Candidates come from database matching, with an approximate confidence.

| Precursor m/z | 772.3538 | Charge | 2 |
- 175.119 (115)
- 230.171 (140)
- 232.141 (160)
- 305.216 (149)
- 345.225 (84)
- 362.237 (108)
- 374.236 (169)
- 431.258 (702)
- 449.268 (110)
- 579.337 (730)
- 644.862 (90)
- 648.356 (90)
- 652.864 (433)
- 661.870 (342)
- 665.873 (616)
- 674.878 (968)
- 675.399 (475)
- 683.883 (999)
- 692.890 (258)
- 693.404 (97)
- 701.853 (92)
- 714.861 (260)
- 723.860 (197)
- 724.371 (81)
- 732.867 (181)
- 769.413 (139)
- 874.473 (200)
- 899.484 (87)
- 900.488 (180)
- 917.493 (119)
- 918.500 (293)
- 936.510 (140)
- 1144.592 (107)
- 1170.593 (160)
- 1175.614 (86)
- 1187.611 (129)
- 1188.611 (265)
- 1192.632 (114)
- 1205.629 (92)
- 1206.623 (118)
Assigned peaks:
175.119 y1
232.141 y2
305.216 tag ion
345.225 y3
362.237 b1
431.258 b2-H3PO4
579.337 y5
648.356 y6-H3PO4
917.493 y9-H3PO4
Putative IDs:
  [+304.2071]-GS[+79.9663]PATS[+79.9663]PHLGR, fairly confident
Theoretical neutral mass: 1542.6918 Da
Bonds covered: 5 of 10
Source protein: Ras and Rab interactor 1 (RIN1, Q13671)
Location: 332-342
Order taken from the database: S2-S6, P7-H8

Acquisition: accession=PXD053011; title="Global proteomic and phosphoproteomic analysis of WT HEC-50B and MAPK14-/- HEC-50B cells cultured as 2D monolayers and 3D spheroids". The sample under study is from Homo sapiens. Sample details: strain: HEC-50B; material: cells; time: 12 days culture; extract: phosphopeptides (Fe-NTA enrichment); mixed conditions: wild type and MAPK14 knockout, 2D monolayer and 3D spheroid; fraction: 3. Proteolytic enzyme: trypsin. Setup: Orbitrap Exploris 480, HCD.